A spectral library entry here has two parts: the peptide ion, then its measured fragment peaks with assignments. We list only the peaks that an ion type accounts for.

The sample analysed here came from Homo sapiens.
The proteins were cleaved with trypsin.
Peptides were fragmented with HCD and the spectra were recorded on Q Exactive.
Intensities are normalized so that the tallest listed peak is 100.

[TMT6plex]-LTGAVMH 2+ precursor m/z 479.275
104.054	11	imm M
110.072	79	imm H
156.077	100	y1+
230.171	32	cleaved tag
269.107	3	y2-H2O+
287.117	13	y2+
315.258	7	a1+
343.255	20	b1+
444.303	3	b2+
501.326	23	b3+
544.368	22	a4+
572.362	78	b4+
643.435	19	a5+
653.421	19	b5-H2O+
671.431	55	b5+
802.475	12	b6+
Probability correct: 0.95

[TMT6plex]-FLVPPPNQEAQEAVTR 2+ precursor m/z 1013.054
175.119	8	y1+
212.103	5	internal PN
230.171	41	cleaved tag
349.244	14	a1+
377.240	54	b1+
446.274	9	y4+
462.328	17	a2+
490.324	100	b2+
561.398	16	a3+
589.393	65	b3+
621.807	2	y11++
663.310	2	internal PPPNQE
670.336	16	y12++
718.864	8	y13++
774.410	11	y7+
1128.533	3	y10-NH3+
1145.552	3	y10+
1242.607	14	y11+
1339.662	20	y12+
1419.698	9	y13-NH3+
1436.717	96	y13+
Probability correct: 0.99

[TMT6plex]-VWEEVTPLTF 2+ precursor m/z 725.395
102.055	18	imm E
120.081	53	imm F
159.091	6	imm W
166.086	22	y1+
183.114	6	internal VT-H2O
183.149	47	internal PL-CO
199.107	4	internal TP
201.124	7	internal VT
211.144	32	internal PL
215.139	15	internal LT
230.170	46	cleaved tag
249.123	9	y2-H2O+
267.134	30	y2+
294.181	8	internal TPL-H2O
301.243	13	a1+
312.191	24	internal TPL
329.238	29	b1+
362.206	8	y3-H2O+
459.262	7	y4-H2O+
477.269	6	y4+
515.318	16	b2+
616.363	8	a3+
644.362	40	b3+
745.406	18	a4+
773.402	100	b4+
844.479	13	a5+
872.471	50	b5+
945.526	9	a6+
955.507	29	b6-H2O+
973.519	36	b6+
Probability correct: 0.99